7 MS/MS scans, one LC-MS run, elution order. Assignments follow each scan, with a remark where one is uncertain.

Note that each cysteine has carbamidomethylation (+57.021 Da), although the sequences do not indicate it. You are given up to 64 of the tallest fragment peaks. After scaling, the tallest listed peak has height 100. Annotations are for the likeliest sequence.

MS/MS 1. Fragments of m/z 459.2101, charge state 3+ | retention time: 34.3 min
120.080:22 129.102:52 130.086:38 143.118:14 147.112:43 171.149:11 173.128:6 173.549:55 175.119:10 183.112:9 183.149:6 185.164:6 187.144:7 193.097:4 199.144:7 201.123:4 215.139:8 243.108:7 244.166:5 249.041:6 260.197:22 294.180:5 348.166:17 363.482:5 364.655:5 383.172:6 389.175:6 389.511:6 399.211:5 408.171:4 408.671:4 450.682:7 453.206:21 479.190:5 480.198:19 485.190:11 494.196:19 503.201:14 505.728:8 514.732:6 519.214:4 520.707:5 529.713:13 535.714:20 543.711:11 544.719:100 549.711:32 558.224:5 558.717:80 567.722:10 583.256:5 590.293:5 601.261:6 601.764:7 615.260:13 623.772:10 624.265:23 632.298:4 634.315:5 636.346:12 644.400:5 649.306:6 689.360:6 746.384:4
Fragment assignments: -
Ranked matches: no peptide assigned

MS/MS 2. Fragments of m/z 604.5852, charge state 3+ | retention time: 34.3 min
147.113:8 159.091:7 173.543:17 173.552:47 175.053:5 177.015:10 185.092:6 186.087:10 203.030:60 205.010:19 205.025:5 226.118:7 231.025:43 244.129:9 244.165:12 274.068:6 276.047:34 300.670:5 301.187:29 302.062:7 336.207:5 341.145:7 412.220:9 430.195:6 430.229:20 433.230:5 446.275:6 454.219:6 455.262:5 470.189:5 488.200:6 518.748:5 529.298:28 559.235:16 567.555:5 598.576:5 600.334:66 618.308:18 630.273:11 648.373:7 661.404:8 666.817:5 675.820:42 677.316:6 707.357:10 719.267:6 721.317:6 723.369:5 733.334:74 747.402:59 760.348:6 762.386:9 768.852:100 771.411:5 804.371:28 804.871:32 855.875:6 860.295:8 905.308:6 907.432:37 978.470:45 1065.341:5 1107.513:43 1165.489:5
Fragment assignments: -
Ranked matches: none found

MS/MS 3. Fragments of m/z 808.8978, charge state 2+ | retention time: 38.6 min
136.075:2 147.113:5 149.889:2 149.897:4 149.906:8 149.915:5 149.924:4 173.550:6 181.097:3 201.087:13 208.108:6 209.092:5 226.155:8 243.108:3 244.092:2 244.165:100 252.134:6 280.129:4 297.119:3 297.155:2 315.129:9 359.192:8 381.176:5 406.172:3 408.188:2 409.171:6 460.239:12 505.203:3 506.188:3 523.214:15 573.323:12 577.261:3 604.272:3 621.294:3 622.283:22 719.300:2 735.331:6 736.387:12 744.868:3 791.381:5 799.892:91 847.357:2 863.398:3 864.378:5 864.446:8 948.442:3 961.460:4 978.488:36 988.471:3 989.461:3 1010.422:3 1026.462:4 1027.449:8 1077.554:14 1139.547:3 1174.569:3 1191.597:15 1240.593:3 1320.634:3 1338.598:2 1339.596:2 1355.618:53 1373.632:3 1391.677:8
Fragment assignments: -
Ranked matches: not identified

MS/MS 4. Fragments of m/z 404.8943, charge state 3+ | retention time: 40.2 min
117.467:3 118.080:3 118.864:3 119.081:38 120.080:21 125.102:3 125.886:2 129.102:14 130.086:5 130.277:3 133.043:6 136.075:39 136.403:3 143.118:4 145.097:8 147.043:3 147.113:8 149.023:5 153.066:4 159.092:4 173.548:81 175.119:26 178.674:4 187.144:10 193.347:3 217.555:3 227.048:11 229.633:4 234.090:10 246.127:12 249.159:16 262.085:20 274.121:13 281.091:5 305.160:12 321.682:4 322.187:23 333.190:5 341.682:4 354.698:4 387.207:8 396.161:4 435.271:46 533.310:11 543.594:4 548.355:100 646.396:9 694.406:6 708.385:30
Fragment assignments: -
Ranked matches: none found

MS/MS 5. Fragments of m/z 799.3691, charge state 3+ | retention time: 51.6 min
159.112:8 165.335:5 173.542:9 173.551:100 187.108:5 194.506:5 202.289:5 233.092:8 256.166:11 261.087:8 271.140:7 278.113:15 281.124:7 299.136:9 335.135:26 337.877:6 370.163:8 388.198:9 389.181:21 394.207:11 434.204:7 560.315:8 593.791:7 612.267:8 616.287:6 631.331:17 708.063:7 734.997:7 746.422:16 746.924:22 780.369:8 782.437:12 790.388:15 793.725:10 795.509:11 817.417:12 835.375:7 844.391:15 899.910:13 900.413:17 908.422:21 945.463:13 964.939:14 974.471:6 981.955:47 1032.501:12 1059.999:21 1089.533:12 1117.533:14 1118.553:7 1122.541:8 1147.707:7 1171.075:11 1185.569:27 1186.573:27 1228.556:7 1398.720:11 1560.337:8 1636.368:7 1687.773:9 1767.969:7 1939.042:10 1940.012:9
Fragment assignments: -
Ranked matches: no reliable match

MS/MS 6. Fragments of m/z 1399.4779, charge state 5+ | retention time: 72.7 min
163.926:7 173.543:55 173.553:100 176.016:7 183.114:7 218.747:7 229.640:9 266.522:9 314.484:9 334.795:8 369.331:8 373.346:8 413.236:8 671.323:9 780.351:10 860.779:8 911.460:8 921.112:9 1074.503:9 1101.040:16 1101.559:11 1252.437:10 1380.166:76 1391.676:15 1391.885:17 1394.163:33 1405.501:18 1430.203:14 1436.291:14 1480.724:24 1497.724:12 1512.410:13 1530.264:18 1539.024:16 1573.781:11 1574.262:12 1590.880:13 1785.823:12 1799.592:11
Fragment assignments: -
Ranked matches: no peptide assigned

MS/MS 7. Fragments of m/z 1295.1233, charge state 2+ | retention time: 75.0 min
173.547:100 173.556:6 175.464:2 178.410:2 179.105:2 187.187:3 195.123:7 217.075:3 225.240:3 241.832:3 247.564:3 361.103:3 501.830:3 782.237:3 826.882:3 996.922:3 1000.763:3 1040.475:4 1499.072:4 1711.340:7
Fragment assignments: -
Ranked matches: none found

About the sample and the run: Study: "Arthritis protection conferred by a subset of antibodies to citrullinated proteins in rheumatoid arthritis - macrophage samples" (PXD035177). The sample comes from Mus musculus. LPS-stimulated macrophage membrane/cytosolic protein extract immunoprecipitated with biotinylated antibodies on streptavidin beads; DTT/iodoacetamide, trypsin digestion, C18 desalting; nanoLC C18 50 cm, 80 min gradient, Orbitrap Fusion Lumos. Sample conditions: material: macrophage protein extract; treatment: LPS stimulation overnight; dose: 500 ng/ml LPS; extract: immunoprecipitation with biotinylated monoclonal antibody. Enzymatic digestion was performed using trypsin. Instrument: Orbitrap Fusion Lumos, HCD.